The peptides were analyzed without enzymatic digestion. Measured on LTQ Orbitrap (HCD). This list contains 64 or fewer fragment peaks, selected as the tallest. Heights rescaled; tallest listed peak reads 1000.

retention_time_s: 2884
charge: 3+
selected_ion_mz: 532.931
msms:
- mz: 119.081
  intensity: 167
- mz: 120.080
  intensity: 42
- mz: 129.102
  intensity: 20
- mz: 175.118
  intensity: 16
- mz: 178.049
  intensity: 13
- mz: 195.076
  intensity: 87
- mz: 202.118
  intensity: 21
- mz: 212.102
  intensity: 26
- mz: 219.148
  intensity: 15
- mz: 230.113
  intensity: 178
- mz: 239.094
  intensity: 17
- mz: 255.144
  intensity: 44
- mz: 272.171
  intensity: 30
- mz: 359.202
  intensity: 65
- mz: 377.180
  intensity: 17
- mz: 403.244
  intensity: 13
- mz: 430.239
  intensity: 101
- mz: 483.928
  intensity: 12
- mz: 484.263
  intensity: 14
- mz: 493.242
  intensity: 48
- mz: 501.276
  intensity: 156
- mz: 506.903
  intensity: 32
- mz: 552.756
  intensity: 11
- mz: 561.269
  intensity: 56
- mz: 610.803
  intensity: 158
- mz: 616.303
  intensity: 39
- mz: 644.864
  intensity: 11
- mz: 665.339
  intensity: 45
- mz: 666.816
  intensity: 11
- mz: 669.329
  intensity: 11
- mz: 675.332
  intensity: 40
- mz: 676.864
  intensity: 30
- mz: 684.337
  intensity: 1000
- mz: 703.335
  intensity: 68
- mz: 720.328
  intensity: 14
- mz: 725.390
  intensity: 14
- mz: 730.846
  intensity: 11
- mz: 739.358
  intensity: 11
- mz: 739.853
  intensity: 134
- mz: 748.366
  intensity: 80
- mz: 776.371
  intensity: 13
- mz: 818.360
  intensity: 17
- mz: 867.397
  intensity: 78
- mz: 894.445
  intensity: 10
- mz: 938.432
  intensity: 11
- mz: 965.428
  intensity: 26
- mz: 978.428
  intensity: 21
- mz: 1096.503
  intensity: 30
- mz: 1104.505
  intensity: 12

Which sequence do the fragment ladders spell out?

The precursor ion (m/z 532.931, charge 3+) has a neutral mass of 1595.771 Da.

y series, reading in from the C-terminus, initial value water plus a proton (19.018):
y1 175.118: +156.100 = R
y2 272.171: +97.053 = P
y3 359.202: +87.031 = S
y4 430.239: +71.037 = A
y5 501.276: +71.037 = A
y6 616.303: +115.027 = D
y7 703.335: +87.032 = S
y8 818.360: +115.025 = D
y9 965.428: +147.068 = F
MH+ minus the last y ion: 631.35 = a gap that this step does not resolve

b ladder, read from the N-terminal end, beginning with a proton (1.007):
b2 230.113: +229.106 = a gap that fits Q + T (order open)
b3 377.180: +147.067 = F
b(n) 894.445: +517.265 = a gap that this step does not resolve
b(n) 1096.503: +202.058 = a gap that fits A + M, or C + V, or D + S (order open)

Given the precursor mass, the b ion at 377.180 and the y ion at 965.428 break bonds that are 255.18 apart: a gap that fits R + V (order open)

So far the sequence reads (229.106 Da)F(255.18 Da)FDSDAASPR, with masses in place of the unread parts.

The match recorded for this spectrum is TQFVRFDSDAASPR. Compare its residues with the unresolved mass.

Gap 229.106 -> TQ (229.106)
Gap 255.18 -> VR (255.170)
Peptide mass: 1595.769 Da (calculated).

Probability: 99%
Identified fragments: y1 175.118, y2 272.171, y3 359.202, y4 430.239, y5 501.276, y6 616.303, y7 703.335, y8 818.360, y9 965.428, y10^2 561.269, y11^2 610.803, y12^2 684.337, y13^2 748.366, b2 230.113, b3 377.180, b7 894.445, b9 1096.503, y2-NH3 255.144, y10-NH3 1104.505, y10-NH3^2 552.756, y12-H2O^2 675.332, y13-H2O^2 739.358, y13-NH3^2 739.853, b2-H2O 212.102, a2 202.118, int(FVR) 403.244, immonium F 120.080